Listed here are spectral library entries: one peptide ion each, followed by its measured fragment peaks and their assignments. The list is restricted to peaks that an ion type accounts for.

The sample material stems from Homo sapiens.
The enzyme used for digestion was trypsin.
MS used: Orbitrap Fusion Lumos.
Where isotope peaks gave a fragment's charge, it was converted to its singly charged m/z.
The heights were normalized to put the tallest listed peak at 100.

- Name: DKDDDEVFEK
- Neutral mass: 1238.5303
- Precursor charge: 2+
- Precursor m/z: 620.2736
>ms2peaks
120.080/26 [imm. F]
129.102/100 [y1-H2O]
130.086/21 [y1-NH3]
147.113/56 [y1]
226.119/26 [b2-H2O]
244.130/9 [b2]
258.145/18 [y2-H2O]
276.156/14 [y2]
359.156/10 [b3]
423.226/24 [y3]
459.171/8 [int DDEV]
475.132/10 [int DDDE]
522.293/12 [y4]
562.759/11 [y9²⁺]
589.216/7 [b5]
651.328/11 [y5]
881.385/11 [y7]
996.419/52 [y8]
$$$$
Confidence in the match: high, 99%

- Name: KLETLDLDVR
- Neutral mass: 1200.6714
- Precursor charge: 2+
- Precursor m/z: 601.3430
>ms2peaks
86.096/8 [imm. L/I]
101.107/5 [a1]
175.119/11 [y1]
224.177/6 [b2-H2O]
242.187/7 [b2]
274.188/100 [y2]
371.232/5 [b3]
502.300/18 [y4]
617.326/11 [y5]
730.411/8 [y6]
831.463/33 [y7]
928.505/16 [b8]
942.491/15 [y8-H2O]
960.505/73 [y8]
1073.584/57 [y9]
$$$$
Confidence in the match: high, 99%

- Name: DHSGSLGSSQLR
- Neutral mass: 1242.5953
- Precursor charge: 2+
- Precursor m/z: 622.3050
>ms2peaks
86.096/4 [imm. L/I]
110.071/16 [imm. H]
175.072/10 [int SS]
175.119/7 [y1]
225.098/16 [a2]
235.083/8 [b2-H2O]
253.093/76 [b2]
322.115/5 [b3-H2O]
340.124/9 [b3]
564.797/5 [y11²⁺]
579.252/5 [b6-H2O]
613.299/6 [prec-H2O²⁺]
647.347/15 [y6]
760.435/10 [y7]
847.470/8 [y8]
904.485/47 [y9]
973.509/12 [y10-H2O]
991.518/100 [y10]
$$$$
Confidence in the match: high, 99%

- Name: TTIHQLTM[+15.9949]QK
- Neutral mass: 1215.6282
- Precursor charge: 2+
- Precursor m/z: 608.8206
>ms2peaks
86.096/35 [imm. L/I]
101.071/16 [imm. Q]
110.071/96 [imm. H]
129.102/32 [y1-H2O]
130.086/29 [y1-NH3]
147.113/21 [y1]
175.107/20 [a2]
185.092/21 [b2-H2O]
203.103/34 [b2]
251.151/21 [int IH]
258.146/22 [y2-NH3]
266.124/23 [int HQ]
358.210/13 [y3-CH4SO]
379.211/13 [int IHQ]
453.248/24 [b4]
459.258/20 [y4-CH4SO]
523.258/30 [y4]
563.296/13 [b5-H2O]
572.341/19 [y5-CH4SO]
581.310/32 [b5]
600.313/19 [prec-NH3²⁺]
636.341/25 [y5]
700.405/19 [y6-CH4SO]
747.379/32 [y6-NH3]
764.394/23 [y6]
837.461/100 [y7-CH4SO]
901.464/72 [y7]
$$$$
Confidence in the match: high, 99%